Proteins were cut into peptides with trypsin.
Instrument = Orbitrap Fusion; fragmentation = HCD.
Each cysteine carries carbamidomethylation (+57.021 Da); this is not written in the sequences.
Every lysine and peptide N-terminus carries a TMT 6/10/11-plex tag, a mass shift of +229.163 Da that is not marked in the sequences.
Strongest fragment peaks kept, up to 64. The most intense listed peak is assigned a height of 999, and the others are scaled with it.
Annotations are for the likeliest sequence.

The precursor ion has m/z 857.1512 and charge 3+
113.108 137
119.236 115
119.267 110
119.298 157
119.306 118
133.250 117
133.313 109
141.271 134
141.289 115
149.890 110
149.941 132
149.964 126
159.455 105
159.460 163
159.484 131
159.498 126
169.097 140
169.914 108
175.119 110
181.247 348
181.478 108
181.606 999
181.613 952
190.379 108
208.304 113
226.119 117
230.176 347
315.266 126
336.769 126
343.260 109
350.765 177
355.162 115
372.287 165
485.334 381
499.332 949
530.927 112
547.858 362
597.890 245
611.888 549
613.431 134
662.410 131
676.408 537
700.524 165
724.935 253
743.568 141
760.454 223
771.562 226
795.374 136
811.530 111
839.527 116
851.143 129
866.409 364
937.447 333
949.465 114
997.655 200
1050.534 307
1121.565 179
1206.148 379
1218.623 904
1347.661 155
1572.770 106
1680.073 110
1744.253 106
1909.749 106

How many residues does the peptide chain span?
It has 20 residues.

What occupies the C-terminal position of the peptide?
It is arginine (R).

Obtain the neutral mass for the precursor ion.
(m/z − 1.00728) × 3 = 2568.432 Da.

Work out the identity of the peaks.
175.119 y1 | 795.374 y7 | 866.409 y8 | 937.447 y9 | 1050.534 y10 | 1121.565 y11 | 1218.623 y12 | 1347.661 y13 | 1572.770 y15 | 343.260 b1 | 700.524 b2 | 350.765 b2 2+ | 771.562 b3 | 997.655 b5 | 499.332 b5 2+ | 547.858 b6 2+ | 611.888 b7 2+ | 676.408 b8 2+ | 724.935 b9 2+ | 760.454 b10 2+ | 315.266 a1 | 743.568 a3 | 851.143 precursor-H2O 3+ | 169.097 AP internal | 226.119 PQ internal | 355.162 EPQ internal

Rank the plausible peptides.
LKAPEPQEPALAANSQSFGR (firm)

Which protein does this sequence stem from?
DNA mismatch repair protein MutL (mutL, P23367), residues 418 to 437.

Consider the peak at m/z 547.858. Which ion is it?
Peak at m/z 547.858, assigned b6 2+: the first 6 residues (LKAPEP), charge 2+.

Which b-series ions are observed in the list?
b1, b2, b3, b5, b6, b7, b8, b9 and b10.